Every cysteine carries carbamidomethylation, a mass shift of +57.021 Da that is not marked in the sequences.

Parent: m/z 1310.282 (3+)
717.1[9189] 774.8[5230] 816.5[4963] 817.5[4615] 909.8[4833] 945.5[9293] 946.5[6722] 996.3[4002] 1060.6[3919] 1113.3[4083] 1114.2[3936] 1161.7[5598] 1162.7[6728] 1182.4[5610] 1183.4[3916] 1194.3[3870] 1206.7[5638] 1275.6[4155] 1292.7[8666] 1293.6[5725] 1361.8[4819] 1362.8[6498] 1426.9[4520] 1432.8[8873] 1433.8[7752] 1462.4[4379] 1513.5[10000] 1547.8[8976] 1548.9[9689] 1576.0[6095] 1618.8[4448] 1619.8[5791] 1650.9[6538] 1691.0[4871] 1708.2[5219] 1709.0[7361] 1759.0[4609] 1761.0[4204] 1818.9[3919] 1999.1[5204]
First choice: VTDVVDYLTADEEDRYIIAQ[Deamidated]AN[Deamidated]ASLTDEGHFANDR, possible, 40%; VTDVVDYLTADEEDRYIIAQAN[Deamidated]ASLTDEGHFAN[Deamidated]DR, unlikely, 25%; VTDVVDYLTADEEDRYIIAQ[Deamidated]ANASLTDEGHFAN[Deamidated]DR, unlikely, 10%
Too few site-determining ions to place the modification firmly.
Labelled peaks (first sequence): 816.5 y7, 945.5 y8, 1060.6 y9, 1161.7 y10, 1361.8 y12, 1432.8 y13, 717.1 y13 2+, 1547.8 y14, 1618.8 y15, 1818.9 y17, 1426.9 y25 2+, 1462.4 y26 2+, 1650.9 y29 2+, 1708.2 y30 2+, 946.5 y8 13C, 1433.8 y13 13C

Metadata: In terms of species, the sample is from Cutibacterium granulosum DSM 20700. Digestion was done with trypsin. The peptide ions were fragmented by CID; the mass spectrometer was Orbitrap Fusion Lumos. Expect fragment mass errors of up to 0.5 m/z.